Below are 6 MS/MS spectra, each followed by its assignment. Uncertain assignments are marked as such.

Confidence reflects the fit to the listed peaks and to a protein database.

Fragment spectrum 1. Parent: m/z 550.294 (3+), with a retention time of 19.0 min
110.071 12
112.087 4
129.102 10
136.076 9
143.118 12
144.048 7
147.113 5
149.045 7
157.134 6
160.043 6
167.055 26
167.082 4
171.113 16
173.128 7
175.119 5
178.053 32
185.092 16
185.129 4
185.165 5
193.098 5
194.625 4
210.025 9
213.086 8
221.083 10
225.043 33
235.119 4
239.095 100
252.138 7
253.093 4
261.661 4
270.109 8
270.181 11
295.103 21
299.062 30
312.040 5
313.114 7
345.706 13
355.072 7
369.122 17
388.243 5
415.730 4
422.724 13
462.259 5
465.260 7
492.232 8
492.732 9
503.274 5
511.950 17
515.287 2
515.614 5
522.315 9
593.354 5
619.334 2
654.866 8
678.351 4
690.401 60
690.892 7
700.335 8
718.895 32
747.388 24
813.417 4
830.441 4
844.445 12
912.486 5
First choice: DPGALRPHDPAHRPL
Confidence: 99%
Mods: none
Matched intensity: 30%
Neutral mass: 1647.860 Da
Assignments:
m/z 110.071: imm(H)
m/z 112.087: imm(R-NH3)
m/z 185.092: a2
m/z 213.086: b2
m/z 261.661: y4++
m/z 270.109: b3
m/z 345.706: y6++
m/z 422.724: b8++
m/z 462.259: internal-PAHR
m/z 511.950: y14+++
m/z 522.315: y4
m/z 593.354: y5
m/z 654.866: y11++
m/z 690.401: y6
m/z 718.895: y13++
m/z 844.445: b8

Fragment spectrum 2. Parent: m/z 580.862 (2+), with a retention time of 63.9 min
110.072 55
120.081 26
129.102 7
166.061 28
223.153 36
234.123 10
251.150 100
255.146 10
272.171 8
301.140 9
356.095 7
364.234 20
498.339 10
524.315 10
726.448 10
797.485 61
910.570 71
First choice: LHIALDLLPR
Confidence: 99%
Mods: none
Matched intensity: 82%
Neutral mass: 1159.709 Da
Assignments:
m/z 110.072: imm(H)
m/z 223.153: a2
m/z 251.150: b2
m/z 255.146: y2-NH3
m/z 272.171: y2
m/z 364.234: b3
m/z 498.339: y4
m/z 524.315: y9++
m/z 726.448: y6
m/z 797.485: y7
m/z 910.570: y8

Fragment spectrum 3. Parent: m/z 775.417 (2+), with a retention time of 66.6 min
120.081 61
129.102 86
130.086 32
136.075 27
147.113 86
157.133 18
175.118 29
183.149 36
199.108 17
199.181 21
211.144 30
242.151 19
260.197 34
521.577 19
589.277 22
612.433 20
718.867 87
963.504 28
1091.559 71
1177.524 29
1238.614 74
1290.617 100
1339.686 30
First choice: LPTFGAPEQLVDLK with a sodium ion in place of a proton (+21.982 Da); the site is not settled
Confidence: 40%
Neutral mass: 1548.819 Da
Assignments:
m/z 120.081: imm(F)
m/z 129.102: y1-H2O
m/z 130.086: y1-NH3
m/z 147.113: y1
m/z 183.149: a2
m/z 199.108: internal-PT
m/z 211.144: b2
m/z 242.151: internal-QL
m/z 260.197: y2
m/z 718.867: y13++
m/z 963.504: y8
m/z 1091.559: y10
m/z 1290.617: b12
m/z 1339.686: y12

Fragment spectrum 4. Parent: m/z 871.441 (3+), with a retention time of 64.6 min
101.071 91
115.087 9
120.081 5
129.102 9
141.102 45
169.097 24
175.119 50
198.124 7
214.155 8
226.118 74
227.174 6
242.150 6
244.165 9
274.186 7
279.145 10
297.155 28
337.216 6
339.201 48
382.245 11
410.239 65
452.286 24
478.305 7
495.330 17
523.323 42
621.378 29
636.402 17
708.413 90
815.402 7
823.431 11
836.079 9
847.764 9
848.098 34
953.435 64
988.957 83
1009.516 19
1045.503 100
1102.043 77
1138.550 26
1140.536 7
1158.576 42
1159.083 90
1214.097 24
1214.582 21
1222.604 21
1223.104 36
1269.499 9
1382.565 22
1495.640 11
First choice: APQLLIAPFKEEDEWDSPHIVR plus a sodium ion in place of a proton (+21.982 Da), site not determined
Confidence: 90%
Neutral mass: 2611.301 Da
Assignments:
m/z 101.071: imm(Q)
m/z 120.081: imm(F)
m/z 141.102: a2
m/z 169.097: b2
m/z 175.119: y1
m/z 198.124: internal-PQ-CO
m/z 214.155: internal-QL-CO
m/z 226.118: internal-PQ
m/z 227.174: internal-LL
m/z 242.150: internal-QL
m/z 274.186: y2
m/z 279.145: b3-H2O
m/z 297.155: b3
m/z 339.201: internal-PQL
m/z 382.245: a4
m/z 410.239: b4
m/z 452.286: internal-PQLL
m/z 495.330: a5
m/z 523.323: b5
m/z 621.378: y5
m/z 636.402: b6
m/z 708.413: y6
m/z 823.431: y7
m/z 847.764: y21+++
m/z 953.435: y15++
m/z 988.957: y16++
m/z 1009.516: y8
m/z 1045.503: y17++
m/z 1102.043: y18++
m/z 1138.550: y9
m/z 1158.576: y19++
m/z 1159.083: y19++ iso1
m/z 1214.097: y20-NH3++
m/z 1222.604: y20++
m/z 1223.104: y20++ iso1

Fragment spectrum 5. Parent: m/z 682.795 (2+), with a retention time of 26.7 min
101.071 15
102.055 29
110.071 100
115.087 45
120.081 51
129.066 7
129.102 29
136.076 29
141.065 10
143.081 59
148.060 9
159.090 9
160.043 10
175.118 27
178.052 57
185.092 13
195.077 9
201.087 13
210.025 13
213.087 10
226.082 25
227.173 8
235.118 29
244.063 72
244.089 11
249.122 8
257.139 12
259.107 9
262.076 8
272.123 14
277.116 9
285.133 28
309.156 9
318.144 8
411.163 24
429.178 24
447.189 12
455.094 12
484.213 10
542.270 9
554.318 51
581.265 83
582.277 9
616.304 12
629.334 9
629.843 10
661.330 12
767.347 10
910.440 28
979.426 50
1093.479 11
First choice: AAENPDWPHAGAE
Confidence: 99%
Mods: none
Matched intensity: 38%
Neutral mass: 1363.575 Da
Assignments:
m/z 102.055: imm(E)
m/z 110.071: imm(H)
m/z 115.087: a2
m/z 143.081: b2
m/z 148.060: y1
m/z 159.090: imm(W)
m/z 201.087: y2-H2O
m/z 272.123: b3
m/z 484.213: y5
m/z 581.265: y6
m/z 767.347: y7
m/z 979.426: y9
m/z 1093.479: y10

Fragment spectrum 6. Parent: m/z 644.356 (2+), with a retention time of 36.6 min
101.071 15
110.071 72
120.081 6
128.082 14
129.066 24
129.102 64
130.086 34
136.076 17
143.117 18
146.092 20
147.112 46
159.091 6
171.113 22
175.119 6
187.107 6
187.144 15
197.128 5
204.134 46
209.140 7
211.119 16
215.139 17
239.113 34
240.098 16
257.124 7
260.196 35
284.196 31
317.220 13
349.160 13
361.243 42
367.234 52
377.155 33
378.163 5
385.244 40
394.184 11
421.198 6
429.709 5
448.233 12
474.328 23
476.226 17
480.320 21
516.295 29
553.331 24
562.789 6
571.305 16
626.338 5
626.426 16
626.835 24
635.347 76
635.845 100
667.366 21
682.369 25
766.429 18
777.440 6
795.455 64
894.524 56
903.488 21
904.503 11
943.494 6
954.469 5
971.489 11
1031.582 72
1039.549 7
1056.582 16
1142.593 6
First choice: QQHVIETLIGK with a sodium ion in place of a proton (+21.982 Da) (unlocalised)
Confidence: 90%
Neutral mass: 1286.697 Da
Assignments:
m/z 101.071: a1
m/z 110.071: imm(H)
m/z 129.102: y1-H2O
m/z 130.086: y1-NH3
m/z 143.117: internal-IG-CO
m/z 147.112: y1
m/z 171.113: internal-IG
m/z 187.107: y2-NH3
m/z 187.144: internal-TL-CO
m/z 197.128: internal-TL-H2O
m/z 204.134: y2
m/z 215.139: internal-TL
m/z 239.113: b2-H2O
m/z 240.098: b2-NH3
m/z 257.124: b2
m/z 284.196: internal-LIG
m/z 317.220: y3
m/z 377.155: b3-NH3
m/z 385.244: internal-TLIG
m/z 394.184: b3
m/z 429.709: b7++
m/z 476.226: b4-NH3
m/z 516.295: y9++
m/z 562.789: b10-NH3++
m/z 571.305: b10++
m/z 635.347: precursor-H2O++
m/z 635.845: precursor-NH3++
m/z 682.369: y6
m/z 777.440: y7-H2O
m/z 795.455: y7
m/z 894.524: y8
m/z 943.494: a8
m/z 954.469: b8-NH3
m/z 971.489: b8
m/z 1031.582: y9

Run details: Sample from Homo sapiens. Experimental condition: strain: HepG2; material: cells; genotype: FLAG-tagged Fam20C overexpression; extract: anti-FLAG immunoprecipitation, in-gel digest. Proteolytic enzyme: trypsin. How were the spectra acquired? On Q Exactive, using HCD.